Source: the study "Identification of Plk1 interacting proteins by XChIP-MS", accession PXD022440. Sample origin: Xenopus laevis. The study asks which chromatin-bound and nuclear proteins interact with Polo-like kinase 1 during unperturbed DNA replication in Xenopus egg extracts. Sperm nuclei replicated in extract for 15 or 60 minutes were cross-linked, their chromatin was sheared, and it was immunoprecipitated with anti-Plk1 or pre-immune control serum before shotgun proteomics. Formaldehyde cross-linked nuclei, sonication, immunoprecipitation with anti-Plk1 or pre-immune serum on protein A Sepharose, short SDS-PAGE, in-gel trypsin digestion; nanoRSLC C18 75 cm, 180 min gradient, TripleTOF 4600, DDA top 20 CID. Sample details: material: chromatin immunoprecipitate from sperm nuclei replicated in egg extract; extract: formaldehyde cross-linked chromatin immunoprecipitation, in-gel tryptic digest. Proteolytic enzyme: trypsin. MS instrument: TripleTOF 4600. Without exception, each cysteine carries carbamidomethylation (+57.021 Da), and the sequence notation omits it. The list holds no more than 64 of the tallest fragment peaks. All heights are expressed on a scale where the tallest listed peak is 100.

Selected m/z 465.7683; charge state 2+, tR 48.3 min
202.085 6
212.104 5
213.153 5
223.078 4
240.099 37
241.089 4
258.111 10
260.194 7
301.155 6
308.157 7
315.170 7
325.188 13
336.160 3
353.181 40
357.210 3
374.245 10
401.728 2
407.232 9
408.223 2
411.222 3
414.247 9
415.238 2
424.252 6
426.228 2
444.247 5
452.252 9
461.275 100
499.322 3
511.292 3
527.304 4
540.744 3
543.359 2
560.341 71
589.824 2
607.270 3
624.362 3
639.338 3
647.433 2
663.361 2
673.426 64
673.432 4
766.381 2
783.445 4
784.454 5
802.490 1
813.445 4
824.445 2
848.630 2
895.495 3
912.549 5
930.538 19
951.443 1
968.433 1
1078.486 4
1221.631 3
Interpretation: EQLVSNLK
Reliability: 99%
Mods: none; Formula: C40H71N11O14; Calculated monoisotopic mass: 929.5182 Da; Mass error: +4.1 ppm; Intensity explained: 70%; Bond coverage: 5 of 7; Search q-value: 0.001; Neutral mass: 929.522 Da; Order not fixed by the main ion series: E1-Q2, L7-K8
Peak annotations: internal SN 202.085, b2-H2O 240.099, b2 258.111, y2 260.194, internal VSN 301.155, internal SNL 315.170, b3-H2O 353.181, y3-NH3 357.210, y3 374.245, y4-NH3 444.247, b4-H2O 452.252, y4 461.275, y5 560.341, y6 673.426, y7-NH3 784.454